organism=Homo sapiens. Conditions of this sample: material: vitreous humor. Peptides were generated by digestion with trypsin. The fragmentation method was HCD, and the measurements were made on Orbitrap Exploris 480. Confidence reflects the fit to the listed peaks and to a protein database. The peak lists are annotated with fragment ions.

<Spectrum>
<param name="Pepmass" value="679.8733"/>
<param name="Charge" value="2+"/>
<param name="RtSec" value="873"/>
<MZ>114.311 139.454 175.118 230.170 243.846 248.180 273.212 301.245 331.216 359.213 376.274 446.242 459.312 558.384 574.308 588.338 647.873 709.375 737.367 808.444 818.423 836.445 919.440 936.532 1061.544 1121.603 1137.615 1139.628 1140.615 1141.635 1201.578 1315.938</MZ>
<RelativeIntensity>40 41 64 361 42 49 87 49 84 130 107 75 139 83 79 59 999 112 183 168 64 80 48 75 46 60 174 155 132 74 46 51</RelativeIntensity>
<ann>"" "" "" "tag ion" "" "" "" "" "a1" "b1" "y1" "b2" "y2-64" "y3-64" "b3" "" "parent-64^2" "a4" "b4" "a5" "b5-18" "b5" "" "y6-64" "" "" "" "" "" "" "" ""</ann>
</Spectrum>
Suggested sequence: [+229.1629]-ESQYVM[+15.9949]K[+229.1629] (0.99)
Modifications: a TMT 6/10/11-plex tag on the N-terminus, oxidation on M6 and a TMT 6/10/11-plex tag on K7 | Molecular formula: C54[13C]8H101N11[15N]2O18S | Theoretical neutral mass: 1357.7317 Da | Precursor mass error: +0.2 ppm | Explained intensity: 69% | Bond coverage: 6 of 6 | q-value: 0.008 | Species: Homo sapiens